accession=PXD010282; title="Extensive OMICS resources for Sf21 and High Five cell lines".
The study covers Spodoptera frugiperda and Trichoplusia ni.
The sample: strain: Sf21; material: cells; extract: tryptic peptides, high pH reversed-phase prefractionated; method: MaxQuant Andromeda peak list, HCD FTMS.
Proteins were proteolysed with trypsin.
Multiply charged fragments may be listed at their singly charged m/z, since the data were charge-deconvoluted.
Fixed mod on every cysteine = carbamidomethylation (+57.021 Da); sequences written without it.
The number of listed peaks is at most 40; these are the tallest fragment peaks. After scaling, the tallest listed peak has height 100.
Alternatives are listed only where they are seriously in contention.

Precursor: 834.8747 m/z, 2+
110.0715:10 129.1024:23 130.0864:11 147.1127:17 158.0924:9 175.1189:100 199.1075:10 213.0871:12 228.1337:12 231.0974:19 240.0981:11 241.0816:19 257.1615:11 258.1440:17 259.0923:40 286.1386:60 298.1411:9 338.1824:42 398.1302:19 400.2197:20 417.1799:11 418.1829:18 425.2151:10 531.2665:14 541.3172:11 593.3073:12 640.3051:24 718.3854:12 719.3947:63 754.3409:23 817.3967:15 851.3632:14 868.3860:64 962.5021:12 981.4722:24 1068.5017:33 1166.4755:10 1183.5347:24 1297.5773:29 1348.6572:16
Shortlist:
* EELNN[Deamidated]SINNTNSYR | high, 98%
Mods: deamidation on N5
Elemental formula: C67H105N21O29
Error: -2.3 ppm
Share of listed intensity explained: 53%
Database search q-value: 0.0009
Order not fixed by the main ion series: T10-N11
Peak assignments:
ion	m/z
y1-NH3	158.0924
y1	175.1189
internal LN	228.1337
a2	231.0974
b2-H2O	241.0816
b2	259.0923
y2	338.1824
y3	425.2151
y5	640.3051
y6	754.3409
y7-NH3	851.3632
y7	868.3860
y8	981.4722
y9	1068.5017
y10	1183.5347
y11	1297.5773